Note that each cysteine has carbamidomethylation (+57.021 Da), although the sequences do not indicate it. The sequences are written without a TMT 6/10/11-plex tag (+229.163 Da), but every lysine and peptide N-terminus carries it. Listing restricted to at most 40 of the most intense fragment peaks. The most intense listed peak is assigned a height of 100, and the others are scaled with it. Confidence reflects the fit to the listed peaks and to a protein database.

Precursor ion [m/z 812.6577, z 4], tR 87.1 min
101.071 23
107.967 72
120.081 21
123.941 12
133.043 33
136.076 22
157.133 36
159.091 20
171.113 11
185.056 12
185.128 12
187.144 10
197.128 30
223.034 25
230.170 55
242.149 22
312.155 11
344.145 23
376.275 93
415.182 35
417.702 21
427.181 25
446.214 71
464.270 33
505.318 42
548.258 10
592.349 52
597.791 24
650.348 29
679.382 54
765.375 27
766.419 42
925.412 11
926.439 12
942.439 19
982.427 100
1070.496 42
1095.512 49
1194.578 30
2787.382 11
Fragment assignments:
376.275	y1+ +K
505.318	y2+ +E
592.349	y3+ +S
679.382	y4+ +S
766.419	y5+ +S
926.439	y6+ +C
1070.496	y8+ +GS
464.270	b2+ +SF
650.348	b3+ +W
765.375	b4+ +D
925.412	b5+ +C
982.427	b6+ +G
1095.512	b7+ +L
1194.578	b8+ +V
157.133	int. AL-CO
171.113	int. GL
185.128	int. AL
242.149	int. IQ
344.145	int. LDD
415.182	int. ALDD
101.071	imm(Q)
120.081	imm(F)
133.043	imm(C(cam))
159.091	imm(W)
230.170	cleaved tag
Top hit: SFWDCGLVALDDITIQLGSCSSSEK as its M+1 isotope (confidence 99%)
Calculated monoisotopic mass: 3245.5990 Da | Bonds covered: 14 of 24 | Protein: MAM domain-containing protein 2 (MAMDC2, Q7Z304) | Residues: 477-501 | Organism: Homo sapiens | Residues whose order the peaks leave open: S1-F2, A9-L17, G18-S19

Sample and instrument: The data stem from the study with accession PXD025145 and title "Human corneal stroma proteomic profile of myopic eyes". The biological source of the sample is Homo sapiens. Recorded for this sample: run type: fraction series; material: corneal stroma tissue (surgical lenticule); clinical group: myopia; tmt channels: low myopia (3 pools) and high myopia (3 pools); fraction: fraction 11. Digest: trypsin. Spectra from Q Exactive, fragmentation method HCD.